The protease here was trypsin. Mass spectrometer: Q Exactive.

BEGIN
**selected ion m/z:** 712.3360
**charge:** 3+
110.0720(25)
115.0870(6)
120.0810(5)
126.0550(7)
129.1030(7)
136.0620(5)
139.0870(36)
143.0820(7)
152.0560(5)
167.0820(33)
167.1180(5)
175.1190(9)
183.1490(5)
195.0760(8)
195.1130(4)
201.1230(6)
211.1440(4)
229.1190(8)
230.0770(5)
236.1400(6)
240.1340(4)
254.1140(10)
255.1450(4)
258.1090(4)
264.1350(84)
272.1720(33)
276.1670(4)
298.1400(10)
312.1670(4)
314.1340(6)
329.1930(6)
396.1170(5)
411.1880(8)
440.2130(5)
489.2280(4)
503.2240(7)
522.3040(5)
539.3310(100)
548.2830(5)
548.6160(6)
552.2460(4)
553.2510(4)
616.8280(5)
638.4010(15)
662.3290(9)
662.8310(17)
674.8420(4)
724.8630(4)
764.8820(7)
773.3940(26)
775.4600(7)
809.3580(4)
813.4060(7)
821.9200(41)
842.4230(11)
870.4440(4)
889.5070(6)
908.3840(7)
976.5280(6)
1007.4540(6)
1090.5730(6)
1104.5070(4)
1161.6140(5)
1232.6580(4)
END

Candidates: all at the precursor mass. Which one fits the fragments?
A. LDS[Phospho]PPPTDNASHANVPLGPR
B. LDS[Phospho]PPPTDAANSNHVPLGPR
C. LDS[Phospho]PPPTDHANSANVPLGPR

LDS[Phospho]PPPTDAANSNHVPLGPR, choice B. Matched b and y ions stand at 13 for A, 18 for B and 13 for C.

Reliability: confident
Ion assignments: 539.3310 y5, 821.9200 y16²⁺, 272.1720 y2, 773.3940 y15²⁺, 110.0720 imm H, 638.4010 y6, 298.1400 b3-H3PO4, 175.1190 y1, 411.1880 PPTD internal, 229.1190 b2, 775.4600 y7, 813.4060 y16-NH3²⁺, 143.0820 AA internal, 764.8820 y15-NH3²⁺, 329.1930 y3, 201.1230 a2, 314.1340 PTD internal, 115.0870 AA-CO internal, 976.5280 y9, 889.5070 y8, 1090.5730 y10, 616.8280 y12²⁺, 522.3040 y5-NH3, 396.1170 b3, 183.1490 PL-CO internal, 1161.6140 y11, 167.1180 PP-CO internal, 211.1440 PL internal, 312.1670 y3-NH3, 195.1130 PP internal, 870.4440 y17²⁺, 258.1090 DAA internal, 255.1450 y2-NH3, 1232.6580 y12, 724.8630 y14²⁺